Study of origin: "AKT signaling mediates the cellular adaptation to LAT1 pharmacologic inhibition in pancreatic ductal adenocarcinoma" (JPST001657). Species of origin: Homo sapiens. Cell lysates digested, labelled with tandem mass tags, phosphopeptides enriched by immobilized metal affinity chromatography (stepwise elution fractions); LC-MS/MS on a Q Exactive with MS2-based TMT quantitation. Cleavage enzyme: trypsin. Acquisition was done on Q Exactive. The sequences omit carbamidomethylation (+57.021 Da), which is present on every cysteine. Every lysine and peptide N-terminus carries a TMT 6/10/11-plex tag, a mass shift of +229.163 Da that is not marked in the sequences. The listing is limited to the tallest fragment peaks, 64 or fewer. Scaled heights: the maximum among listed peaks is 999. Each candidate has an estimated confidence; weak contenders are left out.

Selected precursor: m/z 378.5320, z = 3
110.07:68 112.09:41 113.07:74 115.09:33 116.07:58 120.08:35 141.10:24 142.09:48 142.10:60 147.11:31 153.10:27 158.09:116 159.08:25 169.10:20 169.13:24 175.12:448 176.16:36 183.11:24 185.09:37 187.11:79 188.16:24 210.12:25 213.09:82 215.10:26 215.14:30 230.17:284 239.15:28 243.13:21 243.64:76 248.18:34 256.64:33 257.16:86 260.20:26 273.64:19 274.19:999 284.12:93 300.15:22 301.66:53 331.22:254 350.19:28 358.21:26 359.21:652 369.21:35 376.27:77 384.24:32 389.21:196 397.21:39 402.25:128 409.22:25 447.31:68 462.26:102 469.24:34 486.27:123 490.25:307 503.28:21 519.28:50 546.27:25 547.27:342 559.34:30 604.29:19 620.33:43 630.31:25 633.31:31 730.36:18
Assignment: EMGTPDVR, 99%
Theoretical neutral mass: 1132.5749 Da
Precursor error: -0.7 ppm
Explained intensity: 73%
Organism: Homo sapiens
Residues the ladder does not order: none
Annotated peaks: immonium R-NH3 112.09, y1-NH3 158.09, internal GT 159.08, y1 175.12, internal PD-CO 185.09, internal DV-CO 187.11, internal PD 213.09, internal DV 215.10, whole tag 230.17, y4^2+ 243.64, y2-NH3 257.16, y2 274.19, a1 331.22, b1 359.21, y3 389.21, a2 462.26, y4-NH3 469.24, y4 486.27, b2 490.25, a3 519.28, b3 547.27, b4-H2O 630.31